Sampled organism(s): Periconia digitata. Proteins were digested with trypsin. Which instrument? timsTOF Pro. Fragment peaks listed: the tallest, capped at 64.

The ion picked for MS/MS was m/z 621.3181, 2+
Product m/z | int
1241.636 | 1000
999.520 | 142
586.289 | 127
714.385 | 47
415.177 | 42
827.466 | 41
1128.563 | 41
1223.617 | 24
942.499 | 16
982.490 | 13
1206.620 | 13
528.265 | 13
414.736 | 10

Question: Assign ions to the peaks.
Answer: 586.29 y5, 714.39 y6 +K, 827.47 y7 +I, 942.50 y8 +D, 999.52 y9 +G, 1128.56 y10 +E, 415.18 b4, 528.27 b5 +I, 982.49 y9-NH3, 1241.64 precursor

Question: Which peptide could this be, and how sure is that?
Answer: LEGDIKPQADR
Confidence in the match: confident, 99%

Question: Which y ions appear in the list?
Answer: y5, y6, y7, y8, y9 and y10.

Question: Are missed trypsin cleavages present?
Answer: It has none.

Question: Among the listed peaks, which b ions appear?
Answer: b4 and b5.

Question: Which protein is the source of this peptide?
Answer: Importin-95 (PDIGIT_LOCUS9614, A0A9W4UHX7), residues 589 to 599.